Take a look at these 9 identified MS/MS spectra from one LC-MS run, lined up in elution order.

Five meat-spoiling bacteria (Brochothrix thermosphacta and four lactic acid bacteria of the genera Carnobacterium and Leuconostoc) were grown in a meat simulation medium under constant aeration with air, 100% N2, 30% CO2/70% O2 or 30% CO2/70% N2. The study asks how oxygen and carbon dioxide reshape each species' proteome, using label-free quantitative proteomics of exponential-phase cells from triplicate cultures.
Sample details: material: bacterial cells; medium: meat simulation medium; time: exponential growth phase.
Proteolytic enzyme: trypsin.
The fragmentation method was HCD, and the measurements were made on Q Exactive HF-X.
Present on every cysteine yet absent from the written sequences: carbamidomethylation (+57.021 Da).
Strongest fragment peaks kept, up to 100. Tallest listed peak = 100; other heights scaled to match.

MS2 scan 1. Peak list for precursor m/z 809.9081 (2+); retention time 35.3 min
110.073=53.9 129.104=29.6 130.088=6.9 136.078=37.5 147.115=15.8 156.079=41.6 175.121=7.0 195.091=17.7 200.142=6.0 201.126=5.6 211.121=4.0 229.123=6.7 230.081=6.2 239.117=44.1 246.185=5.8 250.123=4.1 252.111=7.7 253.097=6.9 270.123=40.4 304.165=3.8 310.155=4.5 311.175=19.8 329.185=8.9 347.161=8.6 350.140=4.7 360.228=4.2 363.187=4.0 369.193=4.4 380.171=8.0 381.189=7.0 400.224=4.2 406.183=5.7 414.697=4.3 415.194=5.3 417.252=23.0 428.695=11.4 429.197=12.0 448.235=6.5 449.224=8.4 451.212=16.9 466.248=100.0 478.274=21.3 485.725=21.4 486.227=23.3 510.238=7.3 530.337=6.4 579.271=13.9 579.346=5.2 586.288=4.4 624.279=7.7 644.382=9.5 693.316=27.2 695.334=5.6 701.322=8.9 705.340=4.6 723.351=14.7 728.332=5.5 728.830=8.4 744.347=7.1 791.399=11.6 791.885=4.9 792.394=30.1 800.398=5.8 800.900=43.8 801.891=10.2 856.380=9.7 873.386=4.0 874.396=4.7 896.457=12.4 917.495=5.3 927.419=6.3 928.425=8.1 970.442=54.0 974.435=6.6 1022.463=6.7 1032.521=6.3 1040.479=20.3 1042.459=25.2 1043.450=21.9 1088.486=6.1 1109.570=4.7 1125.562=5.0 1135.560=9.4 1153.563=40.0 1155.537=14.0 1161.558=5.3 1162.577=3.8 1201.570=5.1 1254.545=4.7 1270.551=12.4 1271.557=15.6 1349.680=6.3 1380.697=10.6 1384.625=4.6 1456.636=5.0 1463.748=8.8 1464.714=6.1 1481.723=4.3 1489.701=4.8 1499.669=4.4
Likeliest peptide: HTAAENVSTEIPVNH
P(correct): 0.99
Share of listed intensity explained: 45%
Order taken from the database: H1-T2, S8-E10
Fragment matches: 110.073: immonium H, 156.079: y1, 211.121: a2, 239.117: b2, 252.111: y2-H2O, 253.097: y2-NH3, 270.123: y2, 310.155: b3, 311.175: int(PVN), 363.187: b4-H2O, 369.193: y3, 381.189: b4, 448.235: y4-H2O, 449.224: y4-NH3, 466.248: y4, 510.238: b5, 624.279: b6, 705.340: b7-H2O, 723.351: b7, 792.394: y7-NH3, 800.900: parent-H2O++, 896.457: y8, 1022.463: b10-H2O, 1040.479: b10, 1109.570: y10, 1125.562: a11, 1135.560: b11-H2O, 1153.563: b11, 1349.680: b13, 1380.697: y13, 1463.748: b14, 1464.714: y14-NH3

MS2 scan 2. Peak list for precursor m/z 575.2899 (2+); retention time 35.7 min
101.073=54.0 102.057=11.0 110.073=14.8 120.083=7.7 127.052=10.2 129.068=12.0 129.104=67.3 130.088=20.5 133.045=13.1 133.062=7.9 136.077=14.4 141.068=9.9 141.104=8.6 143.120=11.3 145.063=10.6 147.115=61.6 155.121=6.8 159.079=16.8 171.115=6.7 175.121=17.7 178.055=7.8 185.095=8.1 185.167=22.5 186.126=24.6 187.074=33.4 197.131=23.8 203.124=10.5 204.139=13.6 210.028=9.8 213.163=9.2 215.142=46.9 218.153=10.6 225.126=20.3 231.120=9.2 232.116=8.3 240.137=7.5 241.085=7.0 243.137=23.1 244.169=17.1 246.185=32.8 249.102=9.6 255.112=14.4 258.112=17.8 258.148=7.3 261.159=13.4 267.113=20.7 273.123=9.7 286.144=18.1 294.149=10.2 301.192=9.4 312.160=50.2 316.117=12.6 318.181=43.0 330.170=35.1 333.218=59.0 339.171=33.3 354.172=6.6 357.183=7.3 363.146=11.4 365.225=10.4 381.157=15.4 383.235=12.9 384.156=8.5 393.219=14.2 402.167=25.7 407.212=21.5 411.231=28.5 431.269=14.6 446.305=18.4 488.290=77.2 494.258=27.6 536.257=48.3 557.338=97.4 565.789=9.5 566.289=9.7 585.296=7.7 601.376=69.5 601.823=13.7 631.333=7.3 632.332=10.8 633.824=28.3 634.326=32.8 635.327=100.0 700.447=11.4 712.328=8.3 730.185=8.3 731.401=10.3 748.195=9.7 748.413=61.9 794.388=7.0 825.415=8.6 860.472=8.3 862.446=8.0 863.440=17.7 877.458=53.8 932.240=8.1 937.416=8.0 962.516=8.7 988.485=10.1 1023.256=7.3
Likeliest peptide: GSQEIVETMR
P(correct): 0.99
Share of listed intensity explained: 28%
Order taken from the database: G1-S2, T8-M9
Fragment matches: 101.073: immonium Q, 102.057: immonium E, 127.052: b2-H2O, 145.063: b2, 175.121: y1, 255.112: b3-H2O, 273.123: b3, 312.160: int(VET-H2O), 330.170: int(VET), 384.156: b4-H2O, 402.167: b4, 407.212: y3, 494.258: y8-H2O++, 536.257: y4, 566.289: parent-H2O++, 635.327: y5, 748.413: y6, 877.458: y7, 988.485: y8-NH3

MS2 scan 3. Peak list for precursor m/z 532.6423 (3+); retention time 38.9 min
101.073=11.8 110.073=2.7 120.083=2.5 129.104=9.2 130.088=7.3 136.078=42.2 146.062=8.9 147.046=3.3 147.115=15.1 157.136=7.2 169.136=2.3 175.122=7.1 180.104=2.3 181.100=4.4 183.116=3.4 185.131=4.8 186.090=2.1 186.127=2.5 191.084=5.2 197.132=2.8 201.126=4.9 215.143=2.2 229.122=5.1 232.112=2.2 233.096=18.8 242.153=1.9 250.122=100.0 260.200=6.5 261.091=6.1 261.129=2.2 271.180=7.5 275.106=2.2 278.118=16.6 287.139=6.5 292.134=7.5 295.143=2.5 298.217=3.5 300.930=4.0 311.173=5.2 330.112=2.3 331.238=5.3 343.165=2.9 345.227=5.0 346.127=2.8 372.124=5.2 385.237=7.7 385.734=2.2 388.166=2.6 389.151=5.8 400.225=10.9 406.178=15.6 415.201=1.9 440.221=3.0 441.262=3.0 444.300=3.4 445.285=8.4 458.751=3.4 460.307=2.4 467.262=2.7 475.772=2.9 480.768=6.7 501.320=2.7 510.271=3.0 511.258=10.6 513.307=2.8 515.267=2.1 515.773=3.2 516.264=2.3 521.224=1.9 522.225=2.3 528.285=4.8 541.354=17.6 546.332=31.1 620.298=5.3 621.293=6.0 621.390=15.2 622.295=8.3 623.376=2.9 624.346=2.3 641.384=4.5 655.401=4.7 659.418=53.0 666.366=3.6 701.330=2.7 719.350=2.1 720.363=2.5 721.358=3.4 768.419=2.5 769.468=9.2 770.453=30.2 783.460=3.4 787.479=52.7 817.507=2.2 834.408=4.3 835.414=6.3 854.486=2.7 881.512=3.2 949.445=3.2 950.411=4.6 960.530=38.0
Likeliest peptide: EGLKNVTAGANPVGIR
P(correct): 0.90
Share of listed intensity explained: 7%
Order taken from the database: E1-A8, G9-A10, G14-I15
Fragment matches: 175.122: y1, 271.180: y5++, 345.227: y3, 444.300: y4, 528.285: b11++, 541.354: y5, 624.346: b6-NH3, 655.401: y6, 783.460: y8
Apparently also in the isolation window: NYQLTNAIK, charge 2, m/z 532.80; its peaks: 147.115: y1, 260.200: y2, 278.118: b2, 331.238: y3, 406.178: b3, 445.285: y4, 546.332: y5, 659.418: y6, 787.479: y7

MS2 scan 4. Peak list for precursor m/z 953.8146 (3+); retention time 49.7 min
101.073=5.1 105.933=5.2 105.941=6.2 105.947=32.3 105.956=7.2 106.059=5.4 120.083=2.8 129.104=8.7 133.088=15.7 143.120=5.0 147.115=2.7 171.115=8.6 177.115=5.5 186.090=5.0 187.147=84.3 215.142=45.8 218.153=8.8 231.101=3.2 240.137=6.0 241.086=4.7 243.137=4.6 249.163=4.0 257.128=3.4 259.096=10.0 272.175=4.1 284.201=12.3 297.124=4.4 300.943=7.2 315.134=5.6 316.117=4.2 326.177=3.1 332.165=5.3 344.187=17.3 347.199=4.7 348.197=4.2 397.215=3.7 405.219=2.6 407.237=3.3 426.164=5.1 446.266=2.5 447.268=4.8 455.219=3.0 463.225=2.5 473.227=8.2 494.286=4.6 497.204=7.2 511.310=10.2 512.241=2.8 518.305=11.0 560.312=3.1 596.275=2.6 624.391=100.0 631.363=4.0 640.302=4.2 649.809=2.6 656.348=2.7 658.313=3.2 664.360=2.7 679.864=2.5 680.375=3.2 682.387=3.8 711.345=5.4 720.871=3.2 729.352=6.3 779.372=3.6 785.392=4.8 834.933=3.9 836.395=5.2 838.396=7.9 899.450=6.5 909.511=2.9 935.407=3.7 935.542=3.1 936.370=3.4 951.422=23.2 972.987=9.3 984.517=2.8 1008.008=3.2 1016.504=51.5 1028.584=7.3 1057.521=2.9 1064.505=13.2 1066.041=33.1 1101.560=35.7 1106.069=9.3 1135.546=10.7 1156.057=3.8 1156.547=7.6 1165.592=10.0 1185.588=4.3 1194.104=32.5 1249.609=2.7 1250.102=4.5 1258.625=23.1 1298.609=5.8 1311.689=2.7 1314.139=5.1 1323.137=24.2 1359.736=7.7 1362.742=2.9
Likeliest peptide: TLEEGQAVSFEVEEGNRGPQAANVEKA
P(correct): 0.99
Share of listed intensity explained: 56%
Order taken from the database: T1-L2, G15-R17, G18-A22, K26-A27
Fragment matches: 101.073: immonium Q, 120.083: immonium F, 143.120: int(AV-CO), 171.115: int(AV), 186.090: int(GQ), 187.147: a2, 215.142: b2, 218.153: y2, 231.101: int(EE-CO), 241.086: int(EE-H2O), 243.137: int(LE), 257.128: int(GQA), 259.096: int(EE), 297.124: int(EGQ-H2O), 315.134: int(EGQ), 316.117: int(EEG), 326.177: b3-H2O, 344.187: b3, 347.199: y3, 405.219: int(AVSF), 446.266: y4, 455.219: b4-H2O, 463.225: int(VSFE), 473.227: b4, 512.241: b5-H2O, 560.312: y5, 640.302: b6-H2O, 656.348: y13++, 658.313: b6, 711.345: b7-H2O, 720.871: y14++, 729.352: b7, 785.392: y15++, 834.933: y16++, 899.450: y17++, 972.987: y18++, 984.517: y10, 1016.504: y19++, 1057.521: y20-NH3++, 1066.041: y20++, 1101.560: y21++, 1165.592: y22++, 1185.588: y23-NH3++, 1194.104: y23++, 1249.609: y24-H2O++, 1250.102: y24-NH3++, 1258.625: y24++, 1311.689: y13, 1314.139: y25-H2O++, 1323.137: y25++

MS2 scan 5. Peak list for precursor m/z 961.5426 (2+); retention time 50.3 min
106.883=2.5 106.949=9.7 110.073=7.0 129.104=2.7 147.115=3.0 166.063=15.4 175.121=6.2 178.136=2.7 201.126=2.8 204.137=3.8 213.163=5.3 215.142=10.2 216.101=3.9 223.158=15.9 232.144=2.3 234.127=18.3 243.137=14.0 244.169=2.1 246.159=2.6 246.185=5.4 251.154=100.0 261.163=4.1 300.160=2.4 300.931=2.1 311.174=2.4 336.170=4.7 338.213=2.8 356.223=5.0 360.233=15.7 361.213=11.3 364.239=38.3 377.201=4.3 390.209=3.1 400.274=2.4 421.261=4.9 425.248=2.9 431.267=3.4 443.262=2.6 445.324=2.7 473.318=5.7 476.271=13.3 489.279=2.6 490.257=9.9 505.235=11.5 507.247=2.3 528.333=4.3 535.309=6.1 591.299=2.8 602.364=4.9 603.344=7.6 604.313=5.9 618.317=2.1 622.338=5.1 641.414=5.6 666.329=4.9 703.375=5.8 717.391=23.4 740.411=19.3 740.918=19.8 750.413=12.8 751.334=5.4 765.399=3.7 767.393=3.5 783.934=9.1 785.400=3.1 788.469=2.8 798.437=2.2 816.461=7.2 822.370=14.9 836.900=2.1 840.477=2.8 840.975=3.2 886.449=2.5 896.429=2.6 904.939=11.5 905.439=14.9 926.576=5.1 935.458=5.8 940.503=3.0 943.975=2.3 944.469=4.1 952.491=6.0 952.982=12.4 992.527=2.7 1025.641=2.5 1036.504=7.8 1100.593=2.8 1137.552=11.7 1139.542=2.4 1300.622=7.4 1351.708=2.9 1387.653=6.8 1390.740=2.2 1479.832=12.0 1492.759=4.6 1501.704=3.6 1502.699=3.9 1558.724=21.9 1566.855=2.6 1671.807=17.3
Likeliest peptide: EILSPGANDVWVIQRPK
P(correct): 0.90
Share of listed intensity explained: 17%
Order taken from the database: E1-I2, P5-D9, W11-V12
Fragment matches: 129.104: y1-H2O, 147.115: y1, 215.142: a2, 243.137: b2, 244.169: y2, 338.213: b3-H2O, 356.223: b3, 400.274: y3, 425.248: b4-H2O, 528.333: y4, 641.414: y5, 740.411: y13++, 740.918: y13++ M+1, 783.934: y14++, 840.477: y15++, 840.975: y15++ M+1, 926.576: y7, 1025.641: y8, 1479.832: y13, 1566.855: y14
Apparently also in the isolation window: LHIGNSYTTIACDVMAR, charge 2, m/z 961.48; its peaks: 175.121: y1, 246.159: y2, 251.154: b2, 364.239: b3, 377.201: y3, 421.261: b4, 476.271: y4, 535.309: b5, 591.299: y5, 622.338: b6, 751.334: y6, 785.400: b7, 822.370: y7, 886.449: b8, 935.458: y8, 1036.504: y9, 1100.593: b10, 1137.552: y10, 1300.622: y11, 1387.653: y12, 1501.704: y13, 1558.724: y14, 1671.807: y15

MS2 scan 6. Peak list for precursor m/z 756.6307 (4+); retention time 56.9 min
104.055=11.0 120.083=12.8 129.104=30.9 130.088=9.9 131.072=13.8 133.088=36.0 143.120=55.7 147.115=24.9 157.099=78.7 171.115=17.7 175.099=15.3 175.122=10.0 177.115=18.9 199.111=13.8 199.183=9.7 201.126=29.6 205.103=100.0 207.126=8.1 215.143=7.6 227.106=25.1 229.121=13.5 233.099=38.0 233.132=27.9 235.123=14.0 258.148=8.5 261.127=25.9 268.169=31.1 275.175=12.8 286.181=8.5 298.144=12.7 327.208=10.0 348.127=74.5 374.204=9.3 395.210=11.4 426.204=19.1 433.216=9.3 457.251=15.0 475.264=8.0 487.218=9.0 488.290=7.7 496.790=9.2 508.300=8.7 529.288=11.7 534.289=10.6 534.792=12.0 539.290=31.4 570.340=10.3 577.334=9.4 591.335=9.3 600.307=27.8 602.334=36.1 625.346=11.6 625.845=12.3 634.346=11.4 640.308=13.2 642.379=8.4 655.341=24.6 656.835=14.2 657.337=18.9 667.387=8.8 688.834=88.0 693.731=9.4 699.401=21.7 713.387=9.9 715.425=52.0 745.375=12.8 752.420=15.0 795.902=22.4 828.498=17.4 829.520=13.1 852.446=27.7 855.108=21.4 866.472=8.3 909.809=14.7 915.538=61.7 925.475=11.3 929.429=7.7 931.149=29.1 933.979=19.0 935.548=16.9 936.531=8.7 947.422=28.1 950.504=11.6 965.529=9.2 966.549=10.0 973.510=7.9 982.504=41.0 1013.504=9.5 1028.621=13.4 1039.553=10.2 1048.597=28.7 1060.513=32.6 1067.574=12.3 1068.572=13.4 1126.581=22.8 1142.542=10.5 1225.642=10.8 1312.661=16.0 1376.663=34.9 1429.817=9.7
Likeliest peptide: TMDIGGDKELPYLTLPHEM[+15.9949]NPFLGYR
P(correct): 0.99
Share of listed intensity explained: 38%
Order taken from the database: T1-M2, G5-E9, P21-F22, G24-Y25
Fragment matches: 104.055: immonium M, 120.083: immonium F, 175.122: y1, 205.103: a2, 233.099: b2, 348.127: b3, 395.210: y3, 475.264: int(PYLT), 508.300: y4, 640.308: y10++, 655.341: y16+++, 656.835: y11-CH4SO++, 657.337: y11-CH4SO++ M+1, 688.834: y11++, 745.375: y12++, 752.420: y6, 795.902: y13++, 852.446: y14++, 855.108: y22+++, 866.472: y7, 931.149: y24+++, 933.979: y15++, 947.422: b9, 950.504: y16-CH4SO++, 982.504: y16++, 1013.504: y8, 1060.513: b10, 1142.542: y9, 1312.661: y11-CH4SO, 1376.663: y11

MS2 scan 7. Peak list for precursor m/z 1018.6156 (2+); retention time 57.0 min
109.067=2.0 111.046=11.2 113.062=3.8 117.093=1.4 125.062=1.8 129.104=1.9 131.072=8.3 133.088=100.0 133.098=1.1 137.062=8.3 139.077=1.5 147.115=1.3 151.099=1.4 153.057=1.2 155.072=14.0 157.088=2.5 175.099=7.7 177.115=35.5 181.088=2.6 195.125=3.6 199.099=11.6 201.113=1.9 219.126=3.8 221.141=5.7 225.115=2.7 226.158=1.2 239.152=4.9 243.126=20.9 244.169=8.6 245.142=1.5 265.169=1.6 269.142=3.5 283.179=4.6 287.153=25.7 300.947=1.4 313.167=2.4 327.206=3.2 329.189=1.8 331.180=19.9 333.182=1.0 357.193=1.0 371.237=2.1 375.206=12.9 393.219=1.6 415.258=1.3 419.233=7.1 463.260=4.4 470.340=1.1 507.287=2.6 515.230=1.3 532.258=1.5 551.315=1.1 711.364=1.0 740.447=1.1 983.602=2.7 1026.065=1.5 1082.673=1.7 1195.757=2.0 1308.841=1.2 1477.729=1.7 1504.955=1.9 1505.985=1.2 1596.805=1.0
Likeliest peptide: FVGNNPVLLVGNKVDLLPK
P(correct): 0.90
Share of listed intensity explained: 7%
Order taken from the database: F1-N5, P6-V7, G11-D15
Fragment matches: 129.104: y1-H2O, 147.115: y1, 226.158: y2-H2O, 244.169: y2, 470.340: y4, 515.230: b5-NH3, 532.258: b5, 983.602: y9, 1082.673: y10, 1195.757: y11, 1308.841: y12, 1504.955: y14

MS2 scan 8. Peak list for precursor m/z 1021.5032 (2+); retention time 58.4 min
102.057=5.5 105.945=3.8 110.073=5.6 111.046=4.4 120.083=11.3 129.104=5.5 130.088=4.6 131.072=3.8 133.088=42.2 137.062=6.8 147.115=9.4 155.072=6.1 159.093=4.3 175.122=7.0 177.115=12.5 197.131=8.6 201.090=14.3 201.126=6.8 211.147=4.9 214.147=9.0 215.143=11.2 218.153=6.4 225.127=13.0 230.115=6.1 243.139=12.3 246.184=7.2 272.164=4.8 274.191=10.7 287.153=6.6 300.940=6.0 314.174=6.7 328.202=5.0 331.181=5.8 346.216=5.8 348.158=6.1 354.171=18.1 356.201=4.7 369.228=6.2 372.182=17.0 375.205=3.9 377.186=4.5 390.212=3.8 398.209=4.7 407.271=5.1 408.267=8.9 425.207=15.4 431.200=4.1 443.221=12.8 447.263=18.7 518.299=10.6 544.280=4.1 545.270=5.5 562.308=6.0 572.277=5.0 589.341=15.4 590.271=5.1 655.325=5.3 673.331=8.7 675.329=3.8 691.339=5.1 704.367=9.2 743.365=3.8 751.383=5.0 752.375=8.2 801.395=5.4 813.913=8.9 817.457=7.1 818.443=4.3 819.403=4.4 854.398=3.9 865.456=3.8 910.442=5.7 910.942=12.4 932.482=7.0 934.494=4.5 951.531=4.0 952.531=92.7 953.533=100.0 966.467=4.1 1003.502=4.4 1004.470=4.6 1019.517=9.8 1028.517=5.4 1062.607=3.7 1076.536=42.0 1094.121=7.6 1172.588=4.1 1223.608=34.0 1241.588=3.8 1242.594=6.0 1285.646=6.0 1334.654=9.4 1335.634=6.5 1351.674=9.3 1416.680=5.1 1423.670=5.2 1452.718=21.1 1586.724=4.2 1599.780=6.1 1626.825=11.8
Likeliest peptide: ELEAFTQFGSDLDAATQAK
P(correct): 0.99
Share of listed intensity explained: 41%
Order taken from the database: E1-L2
Fragment matches: 102.057: a1, 120.083: immonium F, 129.104: y1-H2O, 130.088: y1-NH3, 147.115: y1, 201.126: y2-NH3, 215.143: a2, 218.153: y2, 225.127: b2-H2O, 243.139: b2, 314.174: int(LEA), 328.202: y3-H2O, 346.216: y3, 348.158: int(EAF), 354.171: b3-H2O, 372.182: b3, 377.186: int(FTQ), 425.207: b4-H2O, 443.221: b4, 447.263: y4, 518.299: y5, 572.277: b5-H2O, 589.341: y6, 673.331: b6-H2O, 691.339: b6, 704.367: y7, 801.395: b7-H2O, 817.457: y8, 819.403: b7, 932.482: y9, 966.467: b8, 1019.517: y10, 1076.536: y11, 1223.608: y12, 1334.654: y13-NH3, 1351.674: y13, 1452.718: y14, 1599.780: y15

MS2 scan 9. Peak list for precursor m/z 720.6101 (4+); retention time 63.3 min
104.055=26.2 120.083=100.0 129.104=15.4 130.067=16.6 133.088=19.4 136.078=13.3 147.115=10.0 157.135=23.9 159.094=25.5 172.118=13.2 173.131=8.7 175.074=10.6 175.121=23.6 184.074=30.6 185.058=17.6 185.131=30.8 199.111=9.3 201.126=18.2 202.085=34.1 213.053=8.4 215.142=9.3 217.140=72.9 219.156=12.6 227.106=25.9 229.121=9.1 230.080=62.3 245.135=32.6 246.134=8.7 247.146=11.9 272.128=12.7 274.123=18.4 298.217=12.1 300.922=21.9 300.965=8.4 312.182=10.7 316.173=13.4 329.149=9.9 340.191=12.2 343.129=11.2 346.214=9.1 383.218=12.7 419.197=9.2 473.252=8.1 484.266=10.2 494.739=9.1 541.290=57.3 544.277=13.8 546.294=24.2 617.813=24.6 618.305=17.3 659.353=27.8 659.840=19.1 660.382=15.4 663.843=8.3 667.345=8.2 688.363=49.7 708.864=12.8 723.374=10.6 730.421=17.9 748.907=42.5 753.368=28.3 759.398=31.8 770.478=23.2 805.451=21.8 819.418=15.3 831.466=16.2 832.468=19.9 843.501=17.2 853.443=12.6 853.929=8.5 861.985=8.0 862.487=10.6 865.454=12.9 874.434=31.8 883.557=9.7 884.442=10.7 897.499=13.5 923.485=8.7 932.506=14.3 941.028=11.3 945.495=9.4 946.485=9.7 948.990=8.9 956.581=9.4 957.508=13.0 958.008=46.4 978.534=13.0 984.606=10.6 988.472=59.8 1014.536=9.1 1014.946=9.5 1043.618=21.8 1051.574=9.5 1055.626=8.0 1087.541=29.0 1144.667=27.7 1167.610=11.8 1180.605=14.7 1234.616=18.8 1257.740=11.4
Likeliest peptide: NDPELGKYWASLGDVFVNDAFGTAHR
P(correct): 0.99
Share of listed intensity explained: 37%
Order taken from the database: N1-D2, P3-L12, G13-D14
Fragment matches: 120.083: immonium F, 136.078: immonium Y, 159.094: immonium W, 175.121: y1, 202.085: a2, 213.053: b2-NH3, 230.080: b2, 272.128: int(GDV), 312.182: y2, 329.149: int(VND), 340.191: int(PEL), 383.218: y3, 419.197: int(GDVF), 484.266: y4, 494.739: y9++, 541.290: y5, 544.277: y10++, 617.813: y11++, 667.345: y12++, 688.363: y6, 753.368: y14++, 759.398: y7, 874.434: y8, 946.485: b17++, 988.472: y9, 1087.541: y10, 1234.616: y11
Apparently also in the isolation window: MLADIAVHDAAAFTALAEQAK, charge 3, m/z 719.71; its peaks: 147.115: y1, 245.135: b2, 316.173: b3, 346.214: y3, 546.294: y5, 730.421: y7, 831.466: y8, 978.534: y9